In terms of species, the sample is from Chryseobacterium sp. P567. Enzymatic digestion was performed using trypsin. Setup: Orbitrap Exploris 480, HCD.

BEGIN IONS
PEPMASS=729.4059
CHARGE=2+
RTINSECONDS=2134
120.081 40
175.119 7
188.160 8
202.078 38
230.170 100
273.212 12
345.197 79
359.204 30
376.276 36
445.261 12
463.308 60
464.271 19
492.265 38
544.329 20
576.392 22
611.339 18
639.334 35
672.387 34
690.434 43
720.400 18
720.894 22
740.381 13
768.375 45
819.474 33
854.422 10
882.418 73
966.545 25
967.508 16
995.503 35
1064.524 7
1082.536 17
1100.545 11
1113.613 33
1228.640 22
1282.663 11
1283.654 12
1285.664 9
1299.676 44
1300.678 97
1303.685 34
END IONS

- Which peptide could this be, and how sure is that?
  [TMT6plex]-DFFENISK[TMT6plex] - very high

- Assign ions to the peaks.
  whole tag = 230.170 | b(1) = 345.197 | b(5) = 882.418 | y(2) = 463.308 | b(4) = 768.375 | y(4) = 690.434 | immonium F = 120.081 | b(2) = 492.265 | y(1) = 376.276 | b(3) = 639.334 | b(6) = 995.503 | y(5) = 819.474 | y(7) = 1113.613 | y(6) = 966.545 | y(3) = 576.392 | prec-NH3²⁺ = 720.894 | a(2) = 464.271 | a(3) = 611.339 | prec-H2O²⁺ = 720.400 | b(7) = 1082.536 | a(6) = 967.508 | a(4) = 740.381 | a(5) = 854.422 | b(7)-H2O = 1064.524

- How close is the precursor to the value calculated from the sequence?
  Calculated m/z 729.4057 implies an error of +0.3 ppm.